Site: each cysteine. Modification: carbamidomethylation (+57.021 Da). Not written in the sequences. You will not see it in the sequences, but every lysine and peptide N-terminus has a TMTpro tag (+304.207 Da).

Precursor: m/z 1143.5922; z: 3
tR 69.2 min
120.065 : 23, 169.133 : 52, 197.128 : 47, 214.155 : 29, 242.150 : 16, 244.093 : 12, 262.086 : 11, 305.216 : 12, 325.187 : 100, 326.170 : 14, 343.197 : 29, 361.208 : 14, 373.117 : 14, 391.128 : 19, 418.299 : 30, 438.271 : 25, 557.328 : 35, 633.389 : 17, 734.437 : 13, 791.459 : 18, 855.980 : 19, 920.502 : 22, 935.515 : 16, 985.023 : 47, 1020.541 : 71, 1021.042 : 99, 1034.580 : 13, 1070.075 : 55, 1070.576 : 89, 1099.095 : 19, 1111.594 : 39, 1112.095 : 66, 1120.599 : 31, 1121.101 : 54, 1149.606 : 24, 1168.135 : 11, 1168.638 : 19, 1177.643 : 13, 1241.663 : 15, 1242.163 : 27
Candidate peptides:
  LSQTSNVDKEEEAVTIEM[Oxidation]NEPVQLT - very strong, 99%
Precursor error: +0.6 ppm
Intensity explained: 97%
Protein match: Proliferating cell nuclear antigen (PCNA, P12004)
Species: Homo sapiens
Order not fixed by the main ion series: S2-Q3, S5-N6, I16-E17, M18-E20, P21-V22, Q23-L24
Peaks accounted for:
325.187: int PVQ
1021.042: b13++ isotope
1070.576: b14++ isotope
1020.541: b13++
1112.095: b15-NH3++
1070.075: b14++
1121.101: b15++ isotope
169.133: int PV-CO
985.023: b12++
197.128: int PV
1111.594: b15-H2O++
557.328: y5
1120.599: b15++
418.299: b1
343.197: y3-H2O
214.155: int QL-CO
1242.163: b17++ isotope
438.271: int PVQL
1149.606: b8
120.065: y1
920.502: b11++
1168.638: b16-NH3++
391.128: int EM[Oxidation]N
855.980: b10++
791.459: b9++
633.389: b3
935.515: b6
242.150: int QL
1241.663: b17++
326.170: int EPV
361.208: y3
373.117: int EM[Oxidation]N-H2O
1034.580: b7
734.437: b4
244.093: int NE
305.216: intact tag
262.086: int M[Oxidation]N
1168.135: b16-H2O++

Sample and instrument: Origin (species): Homo sapiens. Sample details: material: cells. Proteolysis: trypsin. The experiment used HCD for fragmentation.